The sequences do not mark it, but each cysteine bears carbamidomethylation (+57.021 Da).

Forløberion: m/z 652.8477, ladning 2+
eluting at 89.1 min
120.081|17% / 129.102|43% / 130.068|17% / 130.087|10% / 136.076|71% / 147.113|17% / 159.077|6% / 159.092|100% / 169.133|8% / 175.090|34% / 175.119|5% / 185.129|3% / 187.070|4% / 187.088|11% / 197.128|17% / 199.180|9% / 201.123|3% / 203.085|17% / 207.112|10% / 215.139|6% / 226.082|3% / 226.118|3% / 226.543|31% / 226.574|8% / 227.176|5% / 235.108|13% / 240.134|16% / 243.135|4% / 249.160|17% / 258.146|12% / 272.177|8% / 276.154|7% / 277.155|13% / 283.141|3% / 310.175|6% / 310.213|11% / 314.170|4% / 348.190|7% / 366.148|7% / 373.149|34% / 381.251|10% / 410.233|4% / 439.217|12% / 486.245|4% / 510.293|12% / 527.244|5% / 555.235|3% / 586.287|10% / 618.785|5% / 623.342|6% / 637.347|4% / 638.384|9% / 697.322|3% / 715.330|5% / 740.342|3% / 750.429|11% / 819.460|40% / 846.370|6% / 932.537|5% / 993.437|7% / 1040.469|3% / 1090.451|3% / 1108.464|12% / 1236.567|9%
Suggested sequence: DAWIPVIAEKY (confidence 99%)
Mods: none; Theoretical neutral mass: 1303.6812 Da; Error: -0.3 ppm; Bonds covered: 6 of 10; From protein: ABC-type dipeptide transport system, periplasmic component (Ferpe_0409, H9UAK6); Taxon: Fervidobacterium pennivorans; Measured neutral mass: 1303.681 Da; Stretches of unproven order: D1-A2, P5-V6, I7-A8, K10-Y11
Annotation: 136.08 Imm-Y | 159.08 a2 | 159.09 Imm-W | 187.07 b2 | 310.18 y2 | 310.21 int. IPV | 314.17 int. IAE | 373.15 b3 | 381.25 int. PVIA | 410.23 y7^2 | 439.22 y3 | 510.29 int. PVIAE | 623.34 y5 | 638.38 int. PVIAEK | 819.46 y7 | 932.54 y8

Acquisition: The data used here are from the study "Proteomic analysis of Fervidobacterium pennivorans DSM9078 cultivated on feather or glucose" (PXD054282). Species sampled: Fervidobacterium pennivorans DSM 9078. Experimental condition: strain: DSM 9078; genome: CP003260. The digest was prepared with trypsin. The spectra were recorded on Orbitrap Exploris 480.